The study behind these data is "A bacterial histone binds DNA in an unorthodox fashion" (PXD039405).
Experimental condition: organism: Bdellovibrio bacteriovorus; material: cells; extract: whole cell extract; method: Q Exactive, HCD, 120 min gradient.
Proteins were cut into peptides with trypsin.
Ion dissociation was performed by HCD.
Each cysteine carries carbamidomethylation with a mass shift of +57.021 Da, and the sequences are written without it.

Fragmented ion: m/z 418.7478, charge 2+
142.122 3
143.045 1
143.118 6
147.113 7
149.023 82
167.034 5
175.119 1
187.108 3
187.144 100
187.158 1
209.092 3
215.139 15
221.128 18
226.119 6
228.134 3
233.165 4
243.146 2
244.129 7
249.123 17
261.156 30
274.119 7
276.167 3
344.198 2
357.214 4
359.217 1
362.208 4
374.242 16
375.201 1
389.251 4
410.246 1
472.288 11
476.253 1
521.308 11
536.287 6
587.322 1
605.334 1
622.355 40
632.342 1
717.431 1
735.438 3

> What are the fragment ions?
y1 at 147.11 | y2 at 261.16 | y3 at 374.24 | y4 at 521.31 | y5 at 622.36 | y6 at 735.44 | b2 at 215.14 | y2-H2O at 243.15 | y2-NH3 at 244.13 | y3-NH3 at 357.21 | y5-NH3 at 605.33 | y6-H2O at 717.43 | y6-H2O++ at 359.22 | a2 at 187.14 | internal TF-CO at 221.13 | internal LN at 228.13 | internal TF at 249.12 | internal LTF-H2O at 344.20 | internal LTF at 362.21 | internal FLN at 375.20 | internal TFLN at 476.25

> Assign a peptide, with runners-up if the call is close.
TLTFLNK
How sure: 99%
Next best: none

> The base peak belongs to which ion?
m/z 187.144 is labelled a2, which refers to the first 2 residues (TL), charge 1+, minus CO.

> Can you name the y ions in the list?
y1, y2, y3, y4, y5 and y6.

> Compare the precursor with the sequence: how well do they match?
The calculated m/z is 418.7475, so the error is +0.8 ppm.